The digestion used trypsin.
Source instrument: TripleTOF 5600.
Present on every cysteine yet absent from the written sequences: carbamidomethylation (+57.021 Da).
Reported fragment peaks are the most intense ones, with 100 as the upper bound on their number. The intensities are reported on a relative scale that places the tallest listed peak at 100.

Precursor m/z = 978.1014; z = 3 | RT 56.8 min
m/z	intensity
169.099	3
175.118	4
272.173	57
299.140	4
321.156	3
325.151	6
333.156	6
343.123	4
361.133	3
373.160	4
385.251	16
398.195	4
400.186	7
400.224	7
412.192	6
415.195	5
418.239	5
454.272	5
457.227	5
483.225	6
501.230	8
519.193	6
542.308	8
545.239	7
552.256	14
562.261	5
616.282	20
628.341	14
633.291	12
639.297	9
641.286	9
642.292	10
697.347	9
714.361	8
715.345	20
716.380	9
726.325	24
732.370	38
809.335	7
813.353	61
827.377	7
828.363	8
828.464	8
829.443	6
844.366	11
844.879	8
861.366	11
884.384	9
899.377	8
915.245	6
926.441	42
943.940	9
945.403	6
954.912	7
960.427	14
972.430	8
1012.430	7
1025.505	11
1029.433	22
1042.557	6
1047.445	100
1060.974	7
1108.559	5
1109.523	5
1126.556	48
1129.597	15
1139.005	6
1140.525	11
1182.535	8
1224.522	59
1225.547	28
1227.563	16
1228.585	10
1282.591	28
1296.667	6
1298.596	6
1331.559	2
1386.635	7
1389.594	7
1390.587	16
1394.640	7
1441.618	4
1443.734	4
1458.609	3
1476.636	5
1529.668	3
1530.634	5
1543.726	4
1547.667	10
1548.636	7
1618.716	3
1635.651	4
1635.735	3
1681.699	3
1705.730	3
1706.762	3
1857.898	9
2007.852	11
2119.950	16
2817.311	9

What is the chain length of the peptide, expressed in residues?
Its length is 31 residues.

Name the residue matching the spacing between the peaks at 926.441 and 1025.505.
The gap comes to 99.064. The residue that fits is valine (V), residue mass 99.068.

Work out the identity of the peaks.
y1+: 175.118
y2+: 272.173
y3+: 385.251
b5+: 400.186
y4-H3PO4+: 454.272
internal-PSSASA: 501.230
y4+: 552.256
y10-NH3++: 562.261
y6-H3PO4+: 628.341
y5+: 639.297
b8+: 641.286
y6+: 726.325
b10-H2O+: 809.335
y7+: 813.353
y8-H3PO4+: 828.464
b11+: 884.384
y8+: 926.441
parent-NH3+++: 972.430
y9+: 1025.505
b12-H2O+: 1029.433
y10-H3PO4+: 1042.557
b12+: 1047.445
y11-H3PO4+: 1129.597
y10+: 1140.525
y11+: 1227.563
y12+: 1298.596
b16+: 1389.594
b17-H2O+: 1458.609
b17+: 1476.636
b18-H2O+: 1529.668
y15+: 1543.726
b18+: 1547.667
b20+: 1705.730
b24+: 2119.950

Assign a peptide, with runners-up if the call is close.
VGAGDGPSGEGYPSSASASASDVLSSSS(+79.97)LPR, 0.98

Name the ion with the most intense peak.
The m/z 1047.445 peak is b12+, meaning the first 12 residues (VGAGDGPSGEGY), charge 1+.

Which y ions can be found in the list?
y1, y2, y3, y4, y5, y6, y7, y8, y9, y10, y11, y12 and y15.